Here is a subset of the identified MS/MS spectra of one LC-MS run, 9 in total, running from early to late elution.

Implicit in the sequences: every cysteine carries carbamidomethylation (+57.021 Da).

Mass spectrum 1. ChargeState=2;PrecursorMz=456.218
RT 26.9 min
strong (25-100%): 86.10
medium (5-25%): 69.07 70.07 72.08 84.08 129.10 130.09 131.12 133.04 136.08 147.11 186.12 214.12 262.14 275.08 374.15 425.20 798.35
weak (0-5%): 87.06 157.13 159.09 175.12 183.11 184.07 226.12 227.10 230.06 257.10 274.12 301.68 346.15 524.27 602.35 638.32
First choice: ICNVYDK [0.99]
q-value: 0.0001
Order not fixed by the main ion series: none
Interpreted peaks:
147.11 → y1
262.14 → y2
425.20 → y3
524.27 → y4
638.32 → y5
798.35 → y6
274.12 → b2
129.10 → y1-H2O
130.09 → y1-NH3
186.12 → NV-CO internal
214.12 → NV internal
275.08 → CN internal
374.15 → CNV internal
72.08 → immonium V
84.08 → immonium K-NH3
86.10 → immonium L/I
87.06 → immonium N
133.04 → immonium C(cam)
136.08 → immonium Y

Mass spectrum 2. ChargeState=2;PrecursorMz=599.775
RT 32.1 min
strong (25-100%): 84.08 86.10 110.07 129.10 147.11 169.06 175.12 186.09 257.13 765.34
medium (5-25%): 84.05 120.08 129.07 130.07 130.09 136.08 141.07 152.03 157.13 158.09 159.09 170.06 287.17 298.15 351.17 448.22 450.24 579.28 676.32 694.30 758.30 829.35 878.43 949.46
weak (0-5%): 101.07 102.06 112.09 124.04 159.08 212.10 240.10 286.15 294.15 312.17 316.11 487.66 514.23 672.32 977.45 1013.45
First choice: GQALADEYGM(ox)K [0.99]
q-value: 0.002
Order not fixed by the main ion series: G1-Q2, D6-E7
Interpreted peaks:
147.11 → y1
294.15 → y2
351.17 → y3
514.23 → y4
758.30 → y6
829.35 → y7
1013.45 → y9
186.09 → b2
257.13 → b3
129.10 → y1-H2O
130.09 → y1-NH3
287.17 → y3-CH4SO
450.24 → y4-CH4SO
579.28 → y5-CH4SO
694.30 → y6-CH4SO
765.34 → y7-CH4SO
878.43 → y8-CH4SO
949.46 → y9-CH4SO
169.06 → b2-NH3
240.10 → b3-NH3
158.09 → a2
316.11 → ADE internal
84.05 → immonium E-H2O
84.08 → immonium K-NH3
86.10 → immonium L/I
101.07 → immonium Q
102.06 → immonium E
136.08 → immonium Y

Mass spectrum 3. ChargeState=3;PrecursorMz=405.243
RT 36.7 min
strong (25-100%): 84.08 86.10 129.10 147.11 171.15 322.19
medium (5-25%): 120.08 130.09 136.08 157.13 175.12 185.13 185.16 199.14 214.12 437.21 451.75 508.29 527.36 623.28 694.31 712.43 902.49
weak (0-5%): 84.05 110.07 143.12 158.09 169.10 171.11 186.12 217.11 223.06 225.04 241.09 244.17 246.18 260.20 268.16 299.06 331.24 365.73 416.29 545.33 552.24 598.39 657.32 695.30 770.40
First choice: VVLGDGKEVAVK [0.99]
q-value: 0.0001
Order not fixed by the main ion series: G4-D5, G6-K7, V9-A10
Interpreted peaks:
147.11 → y1
246.18 → y2
416.29 → y4
545.33 → y5
365.73 → y7++
902.49 → y9
451.75 → y9++
508.29 → y10++
199.14 → b2
129.10 → y1-H2O
130.09 → y1-NH3
712.43 → y7-H2O
171.15 → a2
143.12 → LG-CO internal
171.11 → LG internal
186.12 → GK internal
84.05 → immonium E-H2O
84.08 → immonium K-NH3
86.10 → immonium L/I

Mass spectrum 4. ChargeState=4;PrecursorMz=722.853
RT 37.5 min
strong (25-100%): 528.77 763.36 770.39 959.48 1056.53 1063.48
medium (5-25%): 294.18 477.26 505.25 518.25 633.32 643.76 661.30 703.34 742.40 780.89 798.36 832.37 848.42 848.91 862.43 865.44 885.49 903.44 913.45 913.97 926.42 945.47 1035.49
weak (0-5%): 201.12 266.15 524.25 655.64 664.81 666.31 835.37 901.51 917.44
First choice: VETGHHHQHPPAPAAAGHPPVPSMAMAR [0.90]
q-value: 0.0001
Order not fixed by the main ion series: V1-H5, P10-A12, P13-G17, S23-R28
Interpreted peaks:
666.31 → y6
763.36 → y7
862.43 → y8
959.48 → y9
1056.53 → y10
528.77 → y10++
780.89 → y16++
913.45 → y19++
524.25 → b5
661.30 → b6
798.36 → b7
926.42 → b8
1063.48 → b9
664.81 → b12++
848.42 → b17++
201.12 → a2
1035.49 → a9
266.15 → PPA internal
294.18 → PPV internal
505.25 → PAAAGH internal
848.91 → b17++ 13C

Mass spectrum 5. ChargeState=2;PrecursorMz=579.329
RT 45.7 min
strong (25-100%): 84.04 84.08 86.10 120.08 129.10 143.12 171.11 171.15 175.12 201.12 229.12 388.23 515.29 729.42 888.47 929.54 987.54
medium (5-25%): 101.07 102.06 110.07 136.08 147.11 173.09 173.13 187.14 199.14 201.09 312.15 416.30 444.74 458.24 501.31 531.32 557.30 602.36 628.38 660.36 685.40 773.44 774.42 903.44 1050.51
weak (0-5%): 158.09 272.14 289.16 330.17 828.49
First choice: AVVDLEDKIR [0.99]
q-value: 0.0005
Order not fixed by the main ion series: A1-V2, K8-I9
Interpreted peaks:
175.12 → y1
416.30 → y3
531.32 → y4
660.36 → y5
773.44 → y6
888.47 → y7
444.74 → y7++
987.54 → y8
171.11 → b2
158.09 → y1-NH3
143.12 → a2
84.04 → immonium E-H2O
84.08 → immonium K-NH3
86.10 → immonium L/I
102.06 → immonium E
Probable second peptide in the scan: TRAEVKFEGDTLVNR [z=3] - y2 289.16, y3 388.23, b4 458.24, y4 501.31, b5 557.30, y5 602.36, y8 903.44

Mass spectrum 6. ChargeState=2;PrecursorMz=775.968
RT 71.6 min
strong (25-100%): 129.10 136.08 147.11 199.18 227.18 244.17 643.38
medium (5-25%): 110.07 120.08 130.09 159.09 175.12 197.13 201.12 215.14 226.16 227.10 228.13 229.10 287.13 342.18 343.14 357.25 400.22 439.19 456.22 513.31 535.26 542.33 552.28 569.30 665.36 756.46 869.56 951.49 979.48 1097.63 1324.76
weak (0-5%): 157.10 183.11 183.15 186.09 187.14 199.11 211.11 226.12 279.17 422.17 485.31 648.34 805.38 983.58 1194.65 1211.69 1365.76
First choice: LILNNNLLTGQIPK [0.99]
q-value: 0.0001
Order not fixed by the main ion series: L3-N4, N6-L7
Interpreted peaks:
147.11 → y1
244.17 → y2
357.25 → y3
485.31 → y4
542.33 → y5
643.38 → y6
756.46 → y7
983.58 → y9
1097.63 → y10
1324.76 → y12
227.18 → b2
129.10 → y1-H2O
130.09 → y1-NH3
226.16 → y2-H2O
1194.65 → y11-NH3
665.36 → b6-NH3
199.18 → a2
186.09 → GQ internal
187.14 → LT-CO internal
197.13 → LT-H2O internal
215.14 → LT internal
228.13 → LN internal
287.13 → TGQ internal
342.18 → LNN internal
343.14 → NNN internal
400.22 → LTGQ internal
456.22 → LNNN internal

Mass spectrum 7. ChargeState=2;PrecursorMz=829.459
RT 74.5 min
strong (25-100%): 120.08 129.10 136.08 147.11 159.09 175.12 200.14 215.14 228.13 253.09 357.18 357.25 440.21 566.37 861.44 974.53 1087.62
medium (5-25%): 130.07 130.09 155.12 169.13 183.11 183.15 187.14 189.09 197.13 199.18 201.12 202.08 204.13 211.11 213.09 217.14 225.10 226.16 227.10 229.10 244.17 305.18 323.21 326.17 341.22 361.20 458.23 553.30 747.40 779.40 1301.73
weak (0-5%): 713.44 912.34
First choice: NLETLILNSNQLTGK [0.99]
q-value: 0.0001
Order not fixed by the main ion series: N1-L2, S9-L12
Interpreted peaks:
147.11 → y1
204.13 → y2
305.18 → y3
747.40 → y7
861.44 → y8
974.53 → y9
1087.62 → y10
1301.73 → y12
228.13 → b2
357.18 → b3
458.23 → b4
129.10 → y1-H2O
130.09 → y1-NH3
211.11 → b2-NH3
440.21 → b4-H2O
553.30 → b5-H2O
200.14 → a2
187.14 → TL-CO internal
197.13 → TL-H2O internal
202.08 → NS internal
215.14 → TL internal
341.22 → ILN internal

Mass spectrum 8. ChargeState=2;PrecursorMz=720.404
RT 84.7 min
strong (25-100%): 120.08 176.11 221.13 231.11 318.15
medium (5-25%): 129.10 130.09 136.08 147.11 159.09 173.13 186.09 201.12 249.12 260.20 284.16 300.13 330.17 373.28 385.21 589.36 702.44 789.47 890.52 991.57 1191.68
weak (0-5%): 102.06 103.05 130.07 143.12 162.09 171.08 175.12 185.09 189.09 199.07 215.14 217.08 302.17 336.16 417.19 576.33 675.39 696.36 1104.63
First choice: FTSLTTSLSELLK [0.99]
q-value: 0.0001
Order not fixed by the main ion series: F1-T2, S9-E10
Interpreted peaks:
147.11 → y1
260.20 → y2
373.28 → y3
589.36 → y5
702.44 → y6
789.47 → y7
890.52 → y8
991.57 → y9
1191.68 → y11
249.12 → b2
336.16 → b3
129.10 → y1-H2O
130.09 → y1-NH3
231.11 → b2-H2O
318.15 → b3-H2O
221.13 → a2
171.08 → TS-H2O internal
173.13 → SL-CO internal
189.09 → TS internal
199.07 → SE-H2O internal
201.12 → SL internal
215.14 → LT internal
217.08 → SE internal
284.16 → TSL-H2O internal
302.17 → TSL internal
330.17 → LSE internal
417.19 → SLSE internal
102.06 → immonium E
120.08 → immonium F

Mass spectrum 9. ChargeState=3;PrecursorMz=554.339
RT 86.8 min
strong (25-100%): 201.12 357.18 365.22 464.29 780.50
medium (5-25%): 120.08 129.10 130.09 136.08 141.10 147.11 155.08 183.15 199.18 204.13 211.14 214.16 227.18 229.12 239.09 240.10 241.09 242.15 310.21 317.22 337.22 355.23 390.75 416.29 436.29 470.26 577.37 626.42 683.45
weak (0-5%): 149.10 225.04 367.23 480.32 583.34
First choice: DIQLILANPGPLVIGK [0.99]
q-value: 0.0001
Order not fixed by the main ion series: D1-I2, L6-N8, P11-L12
Interpreted peaks:
147.11 → y1
204.13 → y2
317.22 → y3
416.29 → y4
626.42 → y6
683.45 → y7
780.50 → y8
390.75 → y8++
229.12 → b2
357.18 → b3
470.26 → b4
583.34 → b5
129.10 → y1-H2O
130.09 → y1-NH3
201.12 → a2
155.08 → PG internal
183.15 → PL-CO internal
199.18 → LI-CO internal
211.14 → PL internal
214.16 → IQ-CO internal
227.18 → LI internal
242.15 → IQ internal
310.21 → PLV internal
355.23 → IQL internal
365.22 → PGPL internal
367.23 → GPLV internal
464.29 → PGPLV internal
480.32 → PLVIG internal
577.37 → PGPLVI internal

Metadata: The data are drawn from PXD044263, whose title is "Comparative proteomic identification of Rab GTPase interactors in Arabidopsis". Sample: Arabidopsis thaliana. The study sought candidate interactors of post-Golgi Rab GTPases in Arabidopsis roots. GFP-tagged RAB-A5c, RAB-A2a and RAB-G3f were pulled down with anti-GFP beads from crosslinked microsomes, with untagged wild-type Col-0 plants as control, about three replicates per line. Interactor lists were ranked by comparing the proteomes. Sample conditions: strain: Col-0; material: roots; treatment: naphthyl acetic acid; dose: 5 µM; time: 3 days after treatment (17 days growth); medium: 0.3x Murashige and Skoog, 1% sucrose, liquid; extract: anti-GFP co-immunoprecipitation of crosslinked microsomes. Digestion: trypsin. Data acquired on Q Exactive.